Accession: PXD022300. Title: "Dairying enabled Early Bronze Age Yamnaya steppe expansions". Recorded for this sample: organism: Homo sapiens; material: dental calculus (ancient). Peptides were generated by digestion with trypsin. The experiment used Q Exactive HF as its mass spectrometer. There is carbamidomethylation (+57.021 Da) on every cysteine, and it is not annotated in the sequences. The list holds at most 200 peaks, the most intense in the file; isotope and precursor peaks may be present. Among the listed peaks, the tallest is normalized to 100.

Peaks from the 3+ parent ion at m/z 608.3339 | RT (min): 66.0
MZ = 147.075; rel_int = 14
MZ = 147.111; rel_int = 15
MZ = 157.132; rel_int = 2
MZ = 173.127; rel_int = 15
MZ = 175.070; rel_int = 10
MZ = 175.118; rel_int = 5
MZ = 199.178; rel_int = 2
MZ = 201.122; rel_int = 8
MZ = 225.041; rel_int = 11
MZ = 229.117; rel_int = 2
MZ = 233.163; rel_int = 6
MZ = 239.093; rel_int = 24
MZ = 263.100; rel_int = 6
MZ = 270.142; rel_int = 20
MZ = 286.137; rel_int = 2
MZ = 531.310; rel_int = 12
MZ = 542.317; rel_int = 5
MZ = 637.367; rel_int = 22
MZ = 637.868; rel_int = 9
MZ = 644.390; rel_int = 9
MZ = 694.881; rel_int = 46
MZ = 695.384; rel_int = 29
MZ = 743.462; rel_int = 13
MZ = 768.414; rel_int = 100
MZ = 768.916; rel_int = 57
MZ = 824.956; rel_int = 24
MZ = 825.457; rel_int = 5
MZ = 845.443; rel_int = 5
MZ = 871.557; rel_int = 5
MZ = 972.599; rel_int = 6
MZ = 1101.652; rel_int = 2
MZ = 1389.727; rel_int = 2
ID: SSIFDATETKVIGDLVK (99%)
Mods: none
Mass error: +4.1 ppm
Backbone bonds with an ion: 11 of 16
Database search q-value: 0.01
Stretches of unproven order: A6-T7, G13-V16
Peak labels:
768.41 y14++
768.92 y14++ M+1
694.88 y13++
695.38 y13++ M+1
824.96 y15++
637.37 y12++
270.14 b3-H2O
147.11 y1
173.13 int. SI-CO
147.08 a2
743.46 y7
531.31 y5
175.07 b2
637.87 y12++ M+1
644.39 y6
201.12 int. SI
263.10 int. FD
972.60 y9
825.46 y15++ M+1
542.32 y10-H2O++
871.56 y8
286.14 int. IGD
1101.65 y10
229.12 int. DL